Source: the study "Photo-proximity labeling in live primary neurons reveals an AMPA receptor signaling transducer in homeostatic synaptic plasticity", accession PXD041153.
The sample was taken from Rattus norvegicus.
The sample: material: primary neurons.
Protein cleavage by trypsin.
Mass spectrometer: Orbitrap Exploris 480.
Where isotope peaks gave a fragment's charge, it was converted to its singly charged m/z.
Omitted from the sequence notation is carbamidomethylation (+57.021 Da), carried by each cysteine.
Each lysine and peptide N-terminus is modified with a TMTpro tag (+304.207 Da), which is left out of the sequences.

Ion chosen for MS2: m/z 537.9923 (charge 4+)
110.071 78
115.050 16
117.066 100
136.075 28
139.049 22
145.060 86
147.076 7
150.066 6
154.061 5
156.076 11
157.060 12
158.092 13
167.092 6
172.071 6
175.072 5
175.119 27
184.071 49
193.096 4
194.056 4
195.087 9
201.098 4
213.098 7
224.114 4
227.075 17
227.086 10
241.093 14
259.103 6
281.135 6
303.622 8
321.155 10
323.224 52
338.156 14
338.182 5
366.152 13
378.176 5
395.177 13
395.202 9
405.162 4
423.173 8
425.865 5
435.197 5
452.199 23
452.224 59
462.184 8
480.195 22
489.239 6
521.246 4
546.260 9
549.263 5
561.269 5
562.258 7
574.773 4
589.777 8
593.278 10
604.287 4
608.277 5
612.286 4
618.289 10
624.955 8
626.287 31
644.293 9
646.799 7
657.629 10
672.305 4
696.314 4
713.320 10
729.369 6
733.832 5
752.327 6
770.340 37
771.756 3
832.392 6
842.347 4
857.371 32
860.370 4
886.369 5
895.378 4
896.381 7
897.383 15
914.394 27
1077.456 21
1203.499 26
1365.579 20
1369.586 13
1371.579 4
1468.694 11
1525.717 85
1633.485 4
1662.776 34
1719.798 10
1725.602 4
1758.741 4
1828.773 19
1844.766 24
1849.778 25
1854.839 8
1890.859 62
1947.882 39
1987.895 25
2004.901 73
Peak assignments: 110.071 [imm. H], 452.224 [y4], 770.340 [y8], 857.371 [y9], 626.287 [y6], 136.075 [imm. Y], 914.394 [y10], 175.119 [y1], 1203.499 [y13-H2O], 1077.456 [y11], 158.092 [y1-NH3], 618.289 [b12^2+], 713.320 [y7], 321.155 [y2-NH3], 395.202 [y3], 896.381 [y10-H2O], 646.799 [b13^2+], 172.071 [GGG internal], 259.103 [SGGG internal], 752.327 [y8-H2O], 435.197 [y4-NH3], 378.176 [y3-NH3], 608.277 [y6-H2O], 338.182 [y2], 842.347 [y20-NH3^2+], 521.246 [y5-H2O]
Candidates:
1. GSGGGGGGHGSYGSGSSSGGYR - 90%
Theoretical neutral mass: 2147.9541 Da
Precursor mass error: -6.5 ppm
Explained intensity: 29%
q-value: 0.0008
Organism: Homo sapiens
Precursor neutral mass: 2147.940 Da
Termini: one end was not made by the enzyme
Order not fixed by the main ion series: G1-S11